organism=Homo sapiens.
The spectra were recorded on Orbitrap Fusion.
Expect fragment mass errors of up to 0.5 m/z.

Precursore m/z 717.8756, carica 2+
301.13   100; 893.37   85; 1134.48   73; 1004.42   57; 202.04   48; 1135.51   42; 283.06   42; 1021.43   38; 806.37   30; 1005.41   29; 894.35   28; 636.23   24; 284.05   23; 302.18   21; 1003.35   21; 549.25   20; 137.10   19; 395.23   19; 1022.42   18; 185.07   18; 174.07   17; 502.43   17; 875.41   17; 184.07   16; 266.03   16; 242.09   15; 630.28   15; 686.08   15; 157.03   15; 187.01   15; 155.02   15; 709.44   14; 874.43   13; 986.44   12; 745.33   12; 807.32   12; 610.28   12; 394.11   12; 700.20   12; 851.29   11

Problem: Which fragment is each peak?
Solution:
155.02  y1 +K[Label:13C(6)15N(2)]
549.25  y4 +HQE
636.23  y5 +S
806.37  y7 +GL
893.37  y8 +S
1021.43  y9 +Q
1134.48  y10 +L
202.04  b2 +NS
301.13  b3 +V
137.10  y1-H2O
266.03  y2-H2O
394.11  y3-H2O
875.41  y8-H2O
1003.35  y9-H2O
1004.42  y9-NH3
184.07  b2-H2O
185.07  b2-NH3
283.06  b3-H2O
174.07  a2
284.05  y2 or b3-NH3
807.32  y7 iso1
894.35  y8 iso1
1022.42  y9 iso1
1135.51  y10 iso1

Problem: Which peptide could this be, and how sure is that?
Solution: {"NSVLQSGLSHQEK[Label:13C(6)15N(2)]": 0.99}